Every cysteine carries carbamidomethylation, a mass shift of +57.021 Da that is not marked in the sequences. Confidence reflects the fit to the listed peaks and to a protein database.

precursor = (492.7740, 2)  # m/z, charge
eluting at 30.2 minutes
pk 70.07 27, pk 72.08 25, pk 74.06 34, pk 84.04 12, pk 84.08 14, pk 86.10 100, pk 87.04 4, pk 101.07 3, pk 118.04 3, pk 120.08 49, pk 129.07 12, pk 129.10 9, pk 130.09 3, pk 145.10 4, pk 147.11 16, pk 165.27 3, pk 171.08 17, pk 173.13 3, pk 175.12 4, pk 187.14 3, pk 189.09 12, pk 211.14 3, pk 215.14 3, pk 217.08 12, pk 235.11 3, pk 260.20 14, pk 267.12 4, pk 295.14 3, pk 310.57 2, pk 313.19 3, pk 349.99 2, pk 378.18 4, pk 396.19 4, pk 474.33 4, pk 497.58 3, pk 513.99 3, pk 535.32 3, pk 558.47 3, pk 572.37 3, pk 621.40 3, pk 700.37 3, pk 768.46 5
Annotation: 74.06 a(1), 84.08 immonium K-NH3, 86.10 immonium L/I, 120.08 immonium F, 129.10 y(1)-H2O, 130.09 y(1)-NH3, 147.11 y(1), 187.14 int. TI-CO, 189.09 a(2), 215.14 int. TI, 217.08 b(2), 260.20 y(2), 295.14 int. FF, 378.18 int. FFT-H2O, 396.19 int. FFT, 474.33 y(4), 621.40 y(5), 768.46 y(6)
Peptide: TDFFTILK [near certain]
Modified residues: none
Formula: C48H73N9O13
Backbone bonds with an ion: 5 of 7
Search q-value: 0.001
Species: Helicobacter pylori
Neutral mass: 983.533 Da
Residues whose order the peaks leave open: T1-D2, T5-I6

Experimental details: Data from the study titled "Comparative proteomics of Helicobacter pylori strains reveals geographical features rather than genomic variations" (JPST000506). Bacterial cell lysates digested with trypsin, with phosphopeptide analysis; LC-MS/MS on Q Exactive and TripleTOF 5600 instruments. Sample details: organism: Helicobacter pylori. Peptides were generated by digestion with trypsin.